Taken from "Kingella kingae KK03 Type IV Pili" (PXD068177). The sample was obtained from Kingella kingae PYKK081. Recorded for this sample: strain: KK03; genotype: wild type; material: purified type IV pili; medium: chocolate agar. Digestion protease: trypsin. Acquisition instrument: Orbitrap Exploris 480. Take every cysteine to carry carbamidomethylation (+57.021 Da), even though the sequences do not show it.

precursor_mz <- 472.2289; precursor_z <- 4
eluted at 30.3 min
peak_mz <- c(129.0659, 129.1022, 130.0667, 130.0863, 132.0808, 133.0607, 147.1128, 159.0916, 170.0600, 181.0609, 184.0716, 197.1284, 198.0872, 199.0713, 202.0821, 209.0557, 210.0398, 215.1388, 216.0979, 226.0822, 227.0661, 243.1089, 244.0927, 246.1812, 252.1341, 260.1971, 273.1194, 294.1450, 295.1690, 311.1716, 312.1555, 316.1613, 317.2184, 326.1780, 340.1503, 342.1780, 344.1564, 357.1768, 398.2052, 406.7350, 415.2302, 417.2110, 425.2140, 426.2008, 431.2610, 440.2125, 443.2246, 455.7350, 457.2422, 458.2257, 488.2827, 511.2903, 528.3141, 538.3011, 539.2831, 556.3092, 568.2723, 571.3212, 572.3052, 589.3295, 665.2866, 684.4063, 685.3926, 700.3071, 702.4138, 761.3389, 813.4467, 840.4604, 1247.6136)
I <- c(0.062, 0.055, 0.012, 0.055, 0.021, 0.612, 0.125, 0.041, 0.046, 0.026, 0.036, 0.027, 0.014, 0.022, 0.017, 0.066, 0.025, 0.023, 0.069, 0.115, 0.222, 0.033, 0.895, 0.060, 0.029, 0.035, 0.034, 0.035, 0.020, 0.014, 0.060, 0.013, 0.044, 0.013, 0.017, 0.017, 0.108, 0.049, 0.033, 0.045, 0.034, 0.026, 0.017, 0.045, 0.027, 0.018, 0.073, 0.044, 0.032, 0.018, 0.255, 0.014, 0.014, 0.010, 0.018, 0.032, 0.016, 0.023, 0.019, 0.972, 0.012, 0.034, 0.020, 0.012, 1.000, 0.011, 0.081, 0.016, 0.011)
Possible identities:
1) WSDIHTTNGHQHPDLK, about even
Neutral mass: 1884.886 Da
What each peak is: {"y1-H2O": 129.1022, "y1-NH3": 130.0863, "y1": 147.1128, "imm. W": 159.0916, "y2": 260.1971, "y8-H2O²⁺": 457.2422, "y11": 1247.6136}